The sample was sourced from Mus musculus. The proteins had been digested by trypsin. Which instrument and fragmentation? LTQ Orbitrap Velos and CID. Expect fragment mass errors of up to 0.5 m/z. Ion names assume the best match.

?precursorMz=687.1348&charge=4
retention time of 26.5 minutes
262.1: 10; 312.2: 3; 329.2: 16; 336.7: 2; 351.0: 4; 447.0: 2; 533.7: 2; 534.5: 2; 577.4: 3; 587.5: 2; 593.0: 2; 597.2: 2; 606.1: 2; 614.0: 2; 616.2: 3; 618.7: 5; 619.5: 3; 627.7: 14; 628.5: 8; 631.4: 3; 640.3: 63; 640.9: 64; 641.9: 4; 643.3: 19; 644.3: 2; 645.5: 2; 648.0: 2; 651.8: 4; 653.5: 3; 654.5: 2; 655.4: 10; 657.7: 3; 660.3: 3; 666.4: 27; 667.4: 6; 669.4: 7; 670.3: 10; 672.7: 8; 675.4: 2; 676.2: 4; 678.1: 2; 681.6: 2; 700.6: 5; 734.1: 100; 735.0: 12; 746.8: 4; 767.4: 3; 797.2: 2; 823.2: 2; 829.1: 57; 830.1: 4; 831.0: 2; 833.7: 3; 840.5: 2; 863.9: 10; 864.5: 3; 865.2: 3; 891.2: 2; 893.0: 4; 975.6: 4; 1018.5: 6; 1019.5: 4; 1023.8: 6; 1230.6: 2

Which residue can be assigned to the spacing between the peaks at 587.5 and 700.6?
The two peaks differ by 113.1; this matches leucine or isoleucine (L/I), residue mass 113.1.

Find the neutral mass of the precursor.
Applying (m/z − 1.00728) × 4 yields 2744.510 Da.

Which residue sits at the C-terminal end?
R, arginine.

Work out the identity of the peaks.
734.1 b(10)²⁺ | 640.3 y(9)²⁺ | 829.1 b(17)³⁺ | 627.7 b(8)²⁺ | 670.3 b(13)³⁺ | 262.1 y(2) | 672.7 a(2) | 700.6 b(2) | 577.4 b(7)²⁺ | 587.5 b(1) | 840.5 y(13)²⁺

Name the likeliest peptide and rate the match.
(tmt)-K(tmt)LPPATSTPDPSK(tmt)TEMDSR
Reliability: confident, 99%

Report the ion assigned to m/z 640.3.
The signal at m/z 640.3 corresponds to y(9)²⁺, namely the last 9 residues (PSKTEMDSR), charge 2+.

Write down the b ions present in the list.
b1, b2, b7, b8, b10, b13 and b17.

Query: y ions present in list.
y2, y9 and y13.

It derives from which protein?
SH3 domain-containing kinase-binding protein 1 (Sh3kbp1, Q8R550), residues 291 to 309.